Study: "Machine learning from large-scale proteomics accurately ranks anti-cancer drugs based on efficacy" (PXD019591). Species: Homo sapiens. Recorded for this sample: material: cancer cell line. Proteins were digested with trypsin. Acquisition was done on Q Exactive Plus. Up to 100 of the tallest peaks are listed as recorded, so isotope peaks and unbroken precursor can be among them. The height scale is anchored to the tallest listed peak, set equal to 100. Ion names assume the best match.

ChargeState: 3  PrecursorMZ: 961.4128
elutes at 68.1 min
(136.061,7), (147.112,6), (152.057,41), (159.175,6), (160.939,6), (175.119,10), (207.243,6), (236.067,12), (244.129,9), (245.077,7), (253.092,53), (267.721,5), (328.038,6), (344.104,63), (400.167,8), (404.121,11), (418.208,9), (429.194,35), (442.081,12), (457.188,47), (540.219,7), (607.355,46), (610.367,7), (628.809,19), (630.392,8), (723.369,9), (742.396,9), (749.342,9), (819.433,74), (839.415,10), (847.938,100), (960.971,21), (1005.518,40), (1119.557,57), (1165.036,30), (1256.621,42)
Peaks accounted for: 175.119 y1 | 607.355 y5 | 819.433 y7 | 1005.518 y8 | 1119.557 y9 | 1256.621 y10 | 628.809 y10++ | 847.938 y14++ | 328.038 b2 | 442.081 b3 | 839.415 y14-NH3++ | 344.104 b3-H3PO4 | 457.188 b4-H3PO4 | 404.121 int C(+57.02)QD
Peptide: S(+79.97)C(+57.02)NITEC(+57.02)QDPDLLHNWPDAFTLR
ID confidence: 0.90
Competing matches: nothing close
Elemental formula: C120H181N34O43PS2 | Calculated monoisotopic mass: 2881.2201 Da | Share of listed intensity explained: 63% | Backbone bonds with an ion: 9 of 22 | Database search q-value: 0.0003 | Protein: Metastasis-associated in colon cancer protein 1 (MACC1, Q6ZN28) | Species: Homo sapiens | Order not fixed by the main ion series: S1-C2, I4-D9, P10-L13, P17-D18, A19-L22